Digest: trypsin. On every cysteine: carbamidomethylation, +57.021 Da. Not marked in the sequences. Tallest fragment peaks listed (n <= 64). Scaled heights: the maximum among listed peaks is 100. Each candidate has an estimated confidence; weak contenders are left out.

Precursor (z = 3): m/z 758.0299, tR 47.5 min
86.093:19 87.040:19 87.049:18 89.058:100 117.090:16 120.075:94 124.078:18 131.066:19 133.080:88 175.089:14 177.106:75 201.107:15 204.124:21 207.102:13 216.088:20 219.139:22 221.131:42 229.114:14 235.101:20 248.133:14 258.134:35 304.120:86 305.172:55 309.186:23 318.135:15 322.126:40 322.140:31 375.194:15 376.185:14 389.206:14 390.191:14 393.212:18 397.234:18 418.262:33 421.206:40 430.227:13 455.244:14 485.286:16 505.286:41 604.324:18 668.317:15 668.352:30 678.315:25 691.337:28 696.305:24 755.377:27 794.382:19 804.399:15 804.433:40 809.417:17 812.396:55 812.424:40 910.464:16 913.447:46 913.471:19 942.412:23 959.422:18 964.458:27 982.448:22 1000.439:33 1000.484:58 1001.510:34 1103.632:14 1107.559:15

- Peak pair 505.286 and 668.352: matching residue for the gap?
  gap=163.066; residue=tyrosine (Y); residue mass=163.063

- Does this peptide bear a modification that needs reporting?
  None to report.

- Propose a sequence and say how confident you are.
  SSFVQFLTNTFSTGSYNLMK (99%)

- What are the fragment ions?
  y2-NH3(2+) at 131.066, b3 at 322.140, a4 at 393.212, b4 at 421.206, internal LTNT at 430.227, y4 at 505.286, y5 at 668.352, b6-H2O at 678.315, y6 at 755.377, y7-H2O at 794.382, b7 at 809.417, y7 at 812.396, b8 at 910.464, y8 at 913.447, y9-H2O at 982.448, y9 at 1000.484, b10-H2O at 1107.559

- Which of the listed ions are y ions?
  y4, y5, y6, y7, y8 and y9.

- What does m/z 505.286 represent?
  m/z 505.286 is identified as y4, representing the last 4 residues (NLMK), charge 1+.

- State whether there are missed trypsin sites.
  None.

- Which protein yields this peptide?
  Cag pathogenicity island protein (cagA, Q8KZH4, Helicobacter pylori), residues 1139 to 1158.